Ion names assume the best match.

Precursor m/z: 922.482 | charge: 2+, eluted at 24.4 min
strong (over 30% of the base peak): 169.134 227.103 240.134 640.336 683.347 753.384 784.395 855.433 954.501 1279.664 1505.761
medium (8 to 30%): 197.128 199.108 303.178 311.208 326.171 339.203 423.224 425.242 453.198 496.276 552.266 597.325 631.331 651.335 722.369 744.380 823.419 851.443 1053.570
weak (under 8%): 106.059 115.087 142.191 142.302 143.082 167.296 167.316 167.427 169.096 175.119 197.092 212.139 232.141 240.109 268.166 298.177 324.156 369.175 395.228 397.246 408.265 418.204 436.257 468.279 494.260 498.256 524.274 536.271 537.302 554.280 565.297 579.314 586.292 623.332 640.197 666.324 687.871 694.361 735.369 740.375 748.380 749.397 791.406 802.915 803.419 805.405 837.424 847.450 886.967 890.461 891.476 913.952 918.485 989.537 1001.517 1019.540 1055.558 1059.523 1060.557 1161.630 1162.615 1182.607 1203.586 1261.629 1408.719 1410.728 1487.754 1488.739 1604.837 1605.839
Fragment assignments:
ion	m/z
a2	115.087
b2	143.082
internal AP	169.096
internal PV-CO	169.134
y1	175.119
internal PV	197.128
internal TP	199.108
a3	212.139
internal PE	227.103
y2	232.141
b3	240.134
internal APV	268.166
y3	303.178
a4	311.208
internal PEP	324.156
internal VPE	326.171
b4	339.203
y4	418.204
internal PVPE	423.224
internal PEVV	425.242
b5	436.257
internal PEPE	453.198
internal PEVVA	496.276
a6	537.302
internal PEPEV	552.266
b6	565.297
y6	586.292
internal PEVVAT	597.325
y13-H2O^2	631.331
y13^2	640.336
internal PEPEVV	651.335
y7-NH3	666.324
y7	683.347
y15-H2O^2	744.380
y15^2	753.384
y8	784.395
y16^2	802.915
y16^2 isotope	803.419
y9-H2O	837.424
y17^2	851.443
y9	855.433
y18^2	886.967
b9	890.461
y10	954.501
b10	989.537
y11	1053.570
y12	1182.607
y13	1279.664
y14	1408.719
y15-H2O	1487.754
y15-NH3	1488.739
y15	1505.761
y16	1604.837
y16 isotope	1605.839
Likeliest peptide: AAPVPEPEVVATPPADAGR
Match confidence: 99%
PTMs: none; Explained intensity: 90%; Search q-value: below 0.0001; Protein match: exo-alpha-sialidase (Amuc_1547, B2ULI1); Location: 22-40; Measured neutral mass: 1842.949 Da

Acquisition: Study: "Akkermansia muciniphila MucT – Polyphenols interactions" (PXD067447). The sample derives from Akkermansia muciniphila ATCC BAA-835. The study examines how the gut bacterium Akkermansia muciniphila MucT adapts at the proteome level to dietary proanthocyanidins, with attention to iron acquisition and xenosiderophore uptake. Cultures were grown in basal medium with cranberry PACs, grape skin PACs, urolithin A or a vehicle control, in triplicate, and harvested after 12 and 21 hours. Conditions of this sample: strain: MucT (ATCC BAA-835); material: cells; medium: basal medium; treatment: vehicle control; time: 21 h. Enzyme used for proteolysis: trypsin. Instrument and fragmentation method: Orbitrap Exploris 480, HCD.